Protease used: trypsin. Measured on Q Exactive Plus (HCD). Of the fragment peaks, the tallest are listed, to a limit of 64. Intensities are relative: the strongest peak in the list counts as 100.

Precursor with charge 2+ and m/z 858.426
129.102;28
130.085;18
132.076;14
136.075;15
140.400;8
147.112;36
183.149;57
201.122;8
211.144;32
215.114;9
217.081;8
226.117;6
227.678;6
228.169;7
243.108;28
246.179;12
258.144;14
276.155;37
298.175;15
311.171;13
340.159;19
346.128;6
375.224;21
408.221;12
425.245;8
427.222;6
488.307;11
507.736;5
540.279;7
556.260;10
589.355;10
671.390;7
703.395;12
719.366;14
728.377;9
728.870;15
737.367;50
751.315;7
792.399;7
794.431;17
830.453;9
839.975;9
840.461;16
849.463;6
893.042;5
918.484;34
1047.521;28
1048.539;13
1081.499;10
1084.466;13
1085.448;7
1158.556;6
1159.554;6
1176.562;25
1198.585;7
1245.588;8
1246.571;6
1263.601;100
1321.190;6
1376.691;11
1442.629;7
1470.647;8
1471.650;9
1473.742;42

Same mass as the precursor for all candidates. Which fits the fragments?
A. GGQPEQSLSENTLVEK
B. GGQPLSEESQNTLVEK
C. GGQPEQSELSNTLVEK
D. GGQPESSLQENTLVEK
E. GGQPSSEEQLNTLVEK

The answer is B.

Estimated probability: 0.99
Peaks accounted for:
y1 +K 147.11
y2 +E 276.16
y3 +V 375.22
y4 +L 488.31
y5 +T 589.36
y6 +N 703.40
y8 +SQ 918.48
y9 +E 1047.52
y10 +E 1176.56
y11 +S 1263.60
y12 +L 1376.69
y13 +P 1473.74
y13^2 737.37
b3 +GGQ 243.11
b4 +P 340.16
b6 +LS 540.28
y1-H2O 129.10
y1-NH3 130.09
y2-H2O 258.14
y10-H2O 1158.56
y10-NH3 1159.55
y11-H2O 1245.59
y11-NH3 1246.57
y13-H2O^2 728.38
y13-NH3^2 728.87
y14-H2O^2 792.40
a3 215.11
internal-PL-CO 183.15
internal-LS 201.12
internal-PL 211.14
internal-SE 217.08
internal-QP 226.12
internal-PLS 298.18
internal-PLSEE 556.26